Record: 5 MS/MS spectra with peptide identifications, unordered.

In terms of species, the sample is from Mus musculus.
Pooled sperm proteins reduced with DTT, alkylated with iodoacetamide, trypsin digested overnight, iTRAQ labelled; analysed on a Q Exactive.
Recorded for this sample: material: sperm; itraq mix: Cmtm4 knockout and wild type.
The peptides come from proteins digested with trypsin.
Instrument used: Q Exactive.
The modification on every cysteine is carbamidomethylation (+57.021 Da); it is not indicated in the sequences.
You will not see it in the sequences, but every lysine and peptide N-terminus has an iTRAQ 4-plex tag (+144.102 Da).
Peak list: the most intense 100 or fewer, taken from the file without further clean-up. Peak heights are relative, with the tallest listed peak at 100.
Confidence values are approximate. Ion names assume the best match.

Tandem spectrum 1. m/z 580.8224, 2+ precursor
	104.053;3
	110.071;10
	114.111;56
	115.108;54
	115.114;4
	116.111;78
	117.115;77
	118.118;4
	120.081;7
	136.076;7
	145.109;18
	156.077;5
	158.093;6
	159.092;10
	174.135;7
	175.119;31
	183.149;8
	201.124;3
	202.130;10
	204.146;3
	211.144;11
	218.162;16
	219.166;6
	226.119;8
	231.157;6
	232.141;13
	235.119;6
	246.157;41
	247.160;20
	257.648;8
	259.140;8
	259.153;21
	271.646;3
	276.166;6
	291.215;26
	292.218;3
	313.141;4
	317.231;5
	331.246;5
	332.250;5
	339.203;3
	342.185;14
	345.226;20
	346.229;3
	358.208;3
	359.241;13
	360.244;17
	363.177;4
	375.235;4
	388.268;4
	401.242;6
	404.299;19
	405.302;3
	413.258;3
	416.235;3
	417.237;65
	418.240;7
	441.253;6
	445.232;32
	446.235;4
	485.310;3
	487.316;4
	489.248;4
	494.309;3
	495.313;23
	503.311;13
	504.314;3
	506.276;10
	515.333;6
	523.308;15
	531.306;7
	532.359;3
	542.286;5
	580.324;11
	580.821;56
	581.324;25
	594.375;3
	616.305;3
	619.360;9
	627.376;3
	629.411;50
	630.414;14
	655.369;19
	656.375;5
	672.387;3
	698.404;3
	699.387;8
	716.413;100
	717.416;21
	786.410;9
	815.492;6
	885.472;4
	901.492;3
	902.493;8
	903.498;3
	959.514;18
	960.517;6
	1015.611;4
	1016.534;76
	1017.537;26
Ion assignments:
| m/z | ion |
|---|---|
| 175.119 | y1+ +R |
| 276.166 | y2+ +T |
| 375.235 | y3+ +V |
| 506.276 | y4+ +M |
| 619.360 | y5+ +I |
| 716.413 | y6+ +P |
| 902.493 | y7+ +W |
| 959.514 | y8+ +G |
| 202.130 | b1+ +G |
| 259.153 | b2+ +G |
| 445.232 | b3+ +W |
| 542.286 | b4+ +P |
| 655.369 | b5+ +I |
| 786.410 | b6+ +M |
| 885.472 | b7+ +V |
| 158.093 | y1-NH3+ |
| 259.140 | y2-NH3+ |
| 358.208 | y3-NH3+ |
| 489.248 | y4-NH3+ |
| 698.404 | y6-H2O+ |
| 699.387 | y6-NH3+ |
| 174.135 | a1+ |
| 231.157 | a2+ |
| 417.237 | a3+ |
| 627.376 | a5+ |
| 580.821 | prec++ |
| 183.149 | PI-CO internal |
| 201.124 | VT internal |
| 211.144 | PI internal |
| 342.185 | PIM internal |
| 441.253 | PIMV internal |
| 104.053 | immonium M |
| 159.092 | immonium W |
| 145.109 | tag ion |
| 114.111 | reporter |
| 115.108 | reporter |
| 115.114 | reporter |
| 116.111 | reporter |
| 117.115 | reporter |
| 118.118 | reporter iso1 |
| 418.240 | a3+ iso1 |
| 446.235 | b3+ iso1 |
| 581.324 | prec++ iso1 |
| 656.375 | b5+ iso1 |
| 717.416 | y6+ iso1 |
| 903.498 | y7+ iso1 |
| 960.517 | y8+ iso1 |
Peptide candidates:
1. GGWPIMVTR: 0.99

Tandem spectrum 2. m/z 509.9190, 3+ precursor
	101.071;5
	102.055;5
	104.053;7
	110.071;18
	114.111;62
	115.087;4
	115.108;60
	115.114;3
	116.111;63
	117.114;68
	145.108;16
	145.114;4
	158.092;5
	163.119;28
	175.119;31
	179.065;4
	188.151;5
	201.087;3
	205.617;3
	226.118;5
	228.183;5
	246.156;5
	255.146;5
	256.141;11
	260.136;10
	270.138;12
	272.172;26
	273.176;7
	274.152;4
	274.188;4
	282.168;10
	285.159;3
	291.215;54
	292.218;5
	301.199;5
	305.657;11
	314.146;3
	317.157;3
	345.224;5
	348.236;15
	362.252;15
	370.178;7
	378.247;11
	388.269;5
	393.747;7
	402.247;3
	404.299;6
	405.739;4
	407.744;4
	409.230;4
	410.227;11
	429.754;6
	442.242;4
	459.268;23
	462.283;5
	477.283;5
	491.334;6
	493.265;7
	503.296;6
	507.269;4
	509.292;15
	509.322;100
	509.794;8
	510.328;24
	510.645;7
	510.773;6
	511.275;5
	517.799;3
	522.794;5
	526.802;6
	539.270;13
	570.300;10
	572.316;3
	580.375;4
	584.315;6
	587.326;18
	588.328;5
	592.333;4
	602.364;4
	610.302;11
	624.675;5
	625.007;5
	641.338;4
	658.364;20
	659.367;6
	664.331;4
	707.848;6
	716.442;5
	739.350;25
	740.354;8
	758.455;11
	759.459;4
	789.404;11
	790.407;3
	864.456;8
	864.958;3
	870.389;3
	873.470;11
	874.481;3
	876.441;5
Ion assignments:
| m/z | ion |
|---|---|
| 175.119 | y1+ +R |
| 274.188 | y2+ +V |
| 345.224 | y3+ +A |
| 459.268 | y4+ +N |
| 587.326 | y5+ +Q |
| 658.364 | y6+ +A |
| 789.404 | y7+ +M |
| 282.168 | b1+ +H |
| 410.227 | b2+ +Q |
| 205.617 | b2++ |
| 539.270 | b3+ +E |
| 270.138 | b3++ |
| 610.302 | b4+ +A |
| 305.657 | b4++ |
| 739.350 | b5+ +E |
| 370.178 | b5++ |
| 870.389 | b6+ +M |
| 158.092 | y1-NH3+ |
| 442.242 | y4-NH3+ |
| 570.300 | y5-NH3+ |
| 641.338 | y6-NH3+ |
| 314.146 | AQN internal |
| 101.071 | immonium Q |
| 102.055 | immonium E |
| 104.053 | immonium M |
| 110.071 | immonium H |
| 145.108 | tag ion |
| 114.111 | reporter |
| 115.108 | reporter |
| 115.114 | reporter |
| 116.111 | reporter |
| 117.114 | reporter |
| 588.328 | y5+ iso1 |
| 659.367 | y6+ iso1 |
| 740.354 | b5+ iso1 |
| 790.407 | y7+ iso1 |
Peptide candidates:
1. HQEAEMAQNAVR: 0.99

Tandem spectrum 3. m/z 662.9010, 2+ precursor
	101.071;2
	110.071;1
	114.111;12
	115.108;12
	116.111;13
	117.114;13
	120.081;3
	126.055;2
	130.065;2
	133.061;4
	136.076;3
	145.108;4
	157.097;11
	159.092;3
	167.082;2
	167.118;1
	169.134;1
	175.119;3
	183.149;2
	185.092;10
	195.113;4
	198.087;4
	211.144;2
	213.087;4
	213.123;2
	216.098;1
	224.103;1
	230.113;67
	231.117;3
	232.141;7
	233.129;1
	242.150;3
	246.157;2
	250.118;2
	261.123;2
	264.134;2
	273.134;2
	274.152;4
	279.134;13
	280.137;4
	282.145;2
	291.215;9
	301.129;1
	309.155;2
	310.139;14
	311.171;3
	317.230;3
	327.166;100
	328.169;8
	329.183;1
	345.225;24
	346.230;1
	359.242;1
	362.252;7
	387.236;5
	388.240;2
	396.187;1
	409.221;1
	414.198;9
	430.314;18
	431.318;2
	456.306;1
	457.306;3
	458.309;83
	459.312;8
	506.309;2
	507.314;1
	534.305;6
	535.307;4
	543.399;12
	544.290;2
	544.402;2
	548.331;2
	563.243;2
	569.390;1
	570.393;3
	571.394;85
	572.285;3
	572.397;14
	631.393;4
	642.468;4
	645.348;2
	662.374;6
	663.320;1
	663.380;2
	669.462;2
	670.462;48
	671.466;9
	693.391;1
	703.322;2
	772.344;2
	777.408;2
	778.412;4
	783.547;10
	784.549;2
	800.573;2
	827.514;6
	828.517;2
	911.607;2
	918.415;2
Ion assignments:
| m/z | ion |
|---|---|
| 133.061 | y1+ +N |
| 230.113 | y2+ +P |
| 327.166 | y3+ +P |
| 414.198 | y4+ +S |
| 232.141 | b1+ +S |
| 345.225 | b2+ +L |
| 458.309 | b3+ +L |
| 571.394 | b4+ +L |
| 670.462 | b5+ +V |
| 783.547 | b6+ +L |
| 911.607 | b7+ +Q |
| 213.087 | y2-NH3+ |
| 309.155 | y3-H2O+ |
| 310.139 | y3-NH3+ |
| 396.187 | y4-H2O+ |
| 317.230 | a2+ |
| 430.314 | a3+ |
| 543.399 | a4+ |
| 642.468 | a5+ |
| 157.097 | SP-CO internal |
| 167.082 | SP-H2O internal |
| 167.118 | PP-CO internal |
| 185.092 | SP internal |
| 195.113 | PP internal |
| 198.087 | QS-H2O internal |
| 216.098 | QS internal |
| 242.150 | LQ internal |
| 264.134 | SPP-H2O internal |
| 282.145 | SPP internal |
| 311.171 | LQS-H2O internal |
| 329.183 | LQS internal |
| 101.071 | immonium Q |
| 145.108 | tag ion |
| 114.111 | reporter |
| 115.108 | reporter |
| 116.111 | reporter |
| 117.114 | reporter |
| 231.117 | y2+ iso1 |
| 328.169 | y3+ iso1 |
| 346.230 | b2+ iso1 |
| 431.318 | a3+ iso1 |
| 459.312 | b3+ iso1 |
| 544.402 | a4+ iso1 |
| 572.397 | b4+ iso1 |
| 671.466 | b5+ iso1 |
| 784.549 | b6+ iso1 |
Peptide candidates:
1. SLLLVLQSPPN: 0.99

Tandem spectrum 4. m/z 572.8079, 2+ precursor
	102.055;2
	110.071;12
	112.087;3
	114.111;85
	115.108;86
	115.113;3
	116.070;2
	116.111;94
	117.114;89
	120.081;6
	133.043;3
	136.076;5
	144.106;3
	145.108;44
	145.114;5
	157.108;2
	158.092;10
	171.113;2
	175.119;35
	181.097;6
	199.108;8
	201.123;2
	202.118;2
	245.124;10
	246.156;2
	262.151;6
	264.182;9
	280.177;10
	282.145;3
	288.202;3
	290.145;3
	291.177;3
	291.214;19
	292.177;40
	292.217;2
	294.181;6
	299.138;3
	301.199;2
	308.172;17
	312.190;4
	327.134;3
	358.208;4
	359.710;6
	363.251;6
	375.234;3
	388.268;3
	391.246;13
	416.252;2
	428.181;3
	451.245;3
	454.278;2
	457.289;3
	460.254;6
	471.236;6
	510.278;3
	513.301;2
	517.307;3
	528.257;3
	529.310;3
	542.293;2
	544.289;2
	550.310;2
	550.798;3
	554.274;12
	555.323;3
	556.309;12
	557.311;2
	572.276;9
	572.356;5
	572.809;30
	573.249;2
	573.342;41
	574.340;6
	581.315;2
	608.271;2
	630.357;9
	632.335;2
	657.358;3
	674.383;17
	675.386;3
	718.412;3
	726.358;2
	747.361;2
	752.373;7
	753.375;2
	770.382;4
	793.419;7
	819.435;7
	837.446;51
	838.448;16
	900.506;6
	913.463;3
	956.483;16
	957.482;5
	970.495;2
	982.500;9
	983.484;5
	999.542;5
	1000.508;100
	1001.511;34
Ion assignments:
| m/z | ion |
|---|---|
| 175.119 | y1+ +R |
| 262.151 | y2+ +S |
| 375.234 | y3+ +I |
| 674.383 | y6+ +TPT |
| 837.446 | y7+ +Y |
| 308.172 | b1+ +Y |
| 471.236 | b2+ +Y |
| 770.382 | b5+ +TPT |
| 970.495 | b7+ +IS |
| 157.108 | y1-H2O+ |
| 158.092 | y1-NH3+ |
| 245.124 | y2-NH3+ |
| 358.208 | y3-NH3+ |
| 555.323 | y5-H2O+ |
| 556.309 | y5-NH3+ |
| 657.358 | y6-NH3+ |
| 819.435 | y7-H2O+ |
| 554.274 | b3-H2O+ |
| 752.373 | b5-H2O+ |
| 280.177 | a1+ |
| 544.289 | a3+ |
| 572.809 | prec++ |
| 294.181 | PTI-H2O internal |
| 312.190 | PTI internal |
| 112.087 | immonium R-NH3 |
| 136.076 | immonium Y |
| 145.108 | tag ion |
| 114.111 | reporter |
| 115.108 | reporter |
| 115.113 | reporter |
| 116.111 | reporter |
| 117.114 | reporter |
| 557.311 | y5-NH3+ iso1 |
| 675.386 | y6+ iso1 |
| 753.375 | b5-H2O+ iso1 |
| 838.448 | y7+ iso1 |
Peptide candidates:
1. YYTPTISR: 0.99

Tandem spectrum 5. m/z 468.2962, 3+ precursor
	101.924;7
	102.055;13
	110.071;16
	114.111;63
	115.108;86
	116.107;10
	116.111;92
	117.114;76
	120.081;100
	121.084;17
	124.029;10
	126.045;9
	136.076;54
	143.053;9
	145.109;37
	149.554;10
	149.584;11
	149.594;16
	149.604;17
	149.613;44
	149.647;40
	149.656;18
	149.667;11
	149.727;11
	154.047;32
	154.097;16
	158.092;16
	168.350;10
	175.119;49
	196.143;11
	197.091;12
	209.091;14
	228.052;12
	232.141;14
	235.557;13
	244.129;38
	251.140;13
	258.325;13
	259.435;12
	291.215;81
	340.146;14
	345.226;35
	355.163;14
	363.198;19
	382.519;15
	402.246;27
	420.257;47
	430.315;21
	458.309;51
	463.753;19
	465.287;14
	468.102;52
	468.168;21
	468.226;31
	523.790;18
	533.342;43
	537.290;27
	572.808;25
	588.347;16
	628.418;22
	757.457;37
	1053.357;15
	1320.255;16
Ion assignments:
| m/z | ion |
|---|---|
| 291.215 | y1+ +K |
| 420.257 | y2+ +E |
| 533.342 | y3+ +L |
| 232.141 | b1+ +S |
| 345.226 | b2+ +I |
| 458.309 | b3+ +L |
| 628.418 | b5+ +IG |
| 757.457 | b6+ +E |
| 402.246 | y2-H2O+ |
| 430.315 | a3+ |
| 102.055 | immonium E |
| 145.109 | tag ion |
| 114.111 | reporter |
| 115.108 | reporter |
| 116.107 | reporter |
| 116.111 | reporter |
| 117.114 | reporter |
Peptide candidates:
1. SILIGEILEK: 0.99